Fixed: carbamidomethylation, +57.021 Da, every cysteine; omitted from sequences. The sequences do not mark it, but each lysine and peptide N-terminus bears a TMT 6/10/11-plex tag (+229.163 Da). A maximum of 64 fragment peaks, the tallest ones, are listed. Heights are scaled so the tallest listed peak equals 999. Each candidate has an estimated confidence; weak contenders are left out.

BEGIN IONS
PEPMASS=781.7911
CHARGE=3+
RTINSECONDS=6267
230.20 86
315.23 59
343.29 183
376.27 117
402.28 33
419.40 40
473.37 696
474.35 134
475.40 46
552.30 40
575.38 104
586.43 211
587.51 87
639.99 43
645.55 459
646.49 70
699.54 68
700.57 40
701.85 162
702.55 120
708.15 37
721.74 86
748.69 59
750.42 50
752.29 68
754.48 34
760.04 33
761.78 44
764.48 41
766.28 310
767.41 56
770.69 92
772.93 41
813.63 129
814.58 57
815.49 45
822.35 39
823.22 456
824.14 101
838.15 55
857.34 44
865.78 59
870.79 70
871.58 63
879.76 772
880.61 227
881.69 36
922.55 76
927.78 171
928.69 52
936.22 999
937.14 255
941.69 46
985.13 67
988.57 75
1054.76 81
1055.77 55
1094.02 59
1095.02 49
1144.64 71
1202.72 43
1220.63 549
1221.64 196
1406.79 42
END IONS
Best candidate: KNSGSGNADLQNLLPK (99%)
Mods: only the fixed ones | Elemental formula: C93[13C]12H178N25[15N]3O31 | Calculated monoisotopic mass: 2342.3526 Da | Cleavages seen: 7 of 15 | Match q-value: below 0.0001 | Order taken from the database: K1-D9
Ion assignments: 936.22 -> b14(2+), 879.76 -> b13(2+), 473.37 -> y2, 645.55 -> b9(2+), 823.22 -> b12(2+), 766.28 -> b11(2+), 586.43 -> y3, 701.85 -> b10(2+), 474.35 -> y2 isotope, 813.63 -> y5, 376.27 -> y1, 1054.76 -> y7, 699.54 -> y4, 814.58 -> y5 isotope, 1055.77 -> y7 isotope, 941.69 -> y6, 700.57 -> y4 isotope

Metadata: The biological material was derived from Homo sapiens. Digestion: trypsin. The measurements used Orbitrap Fusion as the mass spectrometer and CID for fragmentation. MS2 resolution: low (0.5 m/z tolerance).